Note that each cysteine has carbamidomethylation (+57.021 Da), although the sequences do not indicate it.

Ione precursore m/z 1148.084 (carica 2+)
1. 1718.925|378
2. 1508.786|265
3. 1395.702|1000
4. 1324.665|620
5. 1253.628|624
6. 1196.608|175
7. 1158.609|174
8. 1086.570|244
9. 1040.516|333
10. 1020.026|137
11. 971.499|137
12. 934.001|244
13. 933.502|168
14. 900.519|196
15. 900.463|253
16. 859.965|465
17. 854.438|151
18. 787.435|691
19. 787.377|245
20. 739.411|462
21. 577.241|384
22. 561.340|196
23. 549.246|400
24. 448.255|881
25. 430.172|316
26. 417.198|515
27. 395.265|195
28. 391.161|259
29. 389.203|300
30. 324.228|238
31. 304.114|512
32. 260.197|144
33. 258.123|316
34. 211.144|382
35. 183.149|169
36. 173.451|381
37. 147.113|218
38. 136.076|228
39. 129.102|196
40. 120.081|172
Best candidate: AWGDFPLIAAGGVWDHNDILK (almost certain, 99%)
Formula: C108H155N27O29; Intensity explained: 65%; Backbone bonds with an ion: 13 of 20; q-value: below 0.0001; Protein: Dioxygenase (SMUL_0854, A0AA86AKA9); Stretches of unproven order: A1-W2, G3-D4, P6-L7, G12-V13, H16-I19
Annotated peaks: 120.081 = Imm-F, 129.102 = y1-H2O, 147.113 = y1, 183.149 = int(PL-CO), 211.144 = int(PL), 258.123 = b2, 260.197 = y2, 324.228 = int(PLI), 395.265 = int(PLIA), 430.172 = b4, 549.246 = a5, 577.241 = b5, 739.411 = y6, 787.377 = b7, 854.438 = y7, 859.965 = y16(2+), 900.463 = b8, 933.502 = y17(2+), 934.001 = y17(2+) 13C, 971.499 = b9, 1040.516 = y8, 1196.608 = y10, 1253.628 = y11, 1324.665 = y12, 1395.702 = y13, 1508.786 = y14, 1718.925 = y16
Likely interfering peptide: TSDLIPMCHPLMLTSVNCDVEELPELPGFK, charge 3, m/z 1148.22; its peaks: 304.114 = b3, 417.198 = b4, 448.255 = y4, 561.340 = y5, 787.435 = y7, 900.519 = y8, 1158.609 = y10

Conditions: Organisms in this study: Sulfurospirillum multivorans and Sulfurospirillum cavolei NBRC 109482. Sample conditions: material: cells; extract: crude extract, short SDS gel cleanup. The sample was digested using trypsin. Instrument used: Orbitrap Fusion. Fragmentation used: HCD.